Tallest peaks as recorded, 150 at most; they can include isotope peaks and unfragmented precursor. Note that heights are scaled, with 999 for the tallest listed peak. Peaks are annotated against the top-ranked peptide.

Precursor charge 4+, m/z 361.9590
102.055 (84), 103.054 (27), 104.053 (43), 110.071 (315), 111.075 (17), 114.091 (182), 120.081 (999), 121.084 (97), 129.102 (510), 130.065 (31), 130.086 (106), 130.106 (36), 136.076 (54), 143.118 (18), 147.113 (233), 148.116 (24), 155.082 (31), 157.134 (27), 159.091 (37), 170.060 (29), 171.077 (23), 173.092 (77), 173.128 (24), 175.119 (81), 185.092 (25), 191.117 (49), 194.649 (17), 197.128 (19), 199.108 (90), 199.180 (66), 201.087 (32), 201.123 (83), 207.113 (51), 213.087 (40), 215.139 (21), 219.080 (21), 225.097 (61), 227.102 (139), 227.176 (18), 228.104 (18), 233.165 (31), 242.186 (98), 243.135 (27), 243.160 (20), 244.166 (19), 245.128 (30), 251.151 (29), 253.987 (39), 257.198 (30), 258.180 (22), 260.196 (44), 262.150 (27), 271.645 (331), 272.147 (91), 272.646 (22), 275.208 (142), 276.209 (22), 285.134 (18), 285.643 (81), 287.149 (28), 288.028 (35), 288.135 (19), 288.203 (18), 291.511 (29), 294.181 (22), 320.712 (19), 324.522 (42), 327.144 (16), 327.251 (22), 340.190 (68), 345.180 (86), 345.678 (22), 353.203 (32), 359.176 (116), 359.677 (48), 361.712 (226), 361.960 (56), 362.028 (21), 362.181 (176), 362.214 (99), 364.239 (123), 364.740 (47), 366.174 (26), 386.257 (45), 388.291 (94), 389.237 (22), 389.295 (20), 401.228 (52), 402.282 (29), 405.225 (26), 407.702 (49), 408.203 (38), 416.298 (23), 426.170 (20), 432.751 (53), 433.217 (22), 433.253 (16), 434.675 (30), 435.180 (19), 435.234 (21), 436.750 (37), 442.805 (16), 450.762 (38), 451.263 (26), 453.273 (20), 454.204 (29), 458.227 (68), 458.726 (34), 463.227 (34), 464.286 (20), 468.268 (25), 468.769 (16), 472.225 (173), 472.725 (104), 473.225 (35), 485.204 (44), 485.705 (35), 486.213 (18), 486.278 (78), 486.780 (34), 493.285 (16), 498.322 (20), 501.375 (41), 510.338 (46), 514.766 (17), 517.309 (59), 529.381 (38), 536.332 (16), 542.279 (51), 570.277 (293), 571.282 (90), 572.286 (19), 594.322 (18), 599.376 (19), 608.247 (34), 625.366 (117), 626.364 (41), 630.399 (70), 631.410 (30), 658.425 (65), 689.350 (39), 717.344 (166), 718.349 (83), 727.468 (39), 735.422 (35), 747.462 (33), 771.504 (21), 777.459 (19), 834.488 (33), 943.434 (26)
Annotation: imm E at 102.055 | imm H at 110.071 | imm H isotope at 111.075 | imm F at 120.081 | imm F isotope at 121.084 | y1-H2O at 129.102 | y1-NH3 at 130.086 | y1-H2O isotope at 130.106 | y1 at 147.113 | y1 isotope at 148.116 | y3++ at 194.649 | internal PE-CO at 199.108 | internal IL-CO at 199.180 | internal EI-CO at 215.139 | internal PE at 227.102 | internal IL at 227.176 | internal PE isotope at 228.104 | internal LK at 242.186 | internal EI at 243.135 | y6+++ at 243.160 | internal FP at 245.128 | y2-H2O at 257.198 | y2-NH3 at 258.180 | y2 at 275.208 | y2 isotope at 276.209 | internal HF at 285.134 | b4++ at 285.643 | b2-NH3 at 287.149 | b5++ at 359.176 | b5++ isotope at 359.677 | y6++ at 364.239 | y6++ isotope at 364.740 | y3 at 388.291 | y3 isotope at 389.295 | a3 at 405.225 | b6++ at 407.702 | b6++ isotope at 408.203 | b3 at 433.217 | internal PEIL at 453.273 | b7++ at 472.225 | b7++ isotope at 472.725 | b7++ 2nd isotope at 473.225 | y4 at 501.375 | a4 at 542.279 | b4 at 570.277 | b4 isotope at 571.282 | b4 2nd isotope at 572.286 | a5 at 689.350 | b5 at 717.344 | b5 isotope at 718.349 | y6 at 727.468 | b7 at 943.434
Rank 1: FREHFPEILKK selected as M+1 - 0.90
Cleavages seen: 8 of 10
Precursor neutral mass: 1443.807 Da (M+1 peak)
Residues whose order the peaks leave open: F1-E3

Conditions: Organisms in this study: Homo sapiens and Mus musculus. Enzyme used for proteolysis: trypsin. The measurements were made on Q Exactive.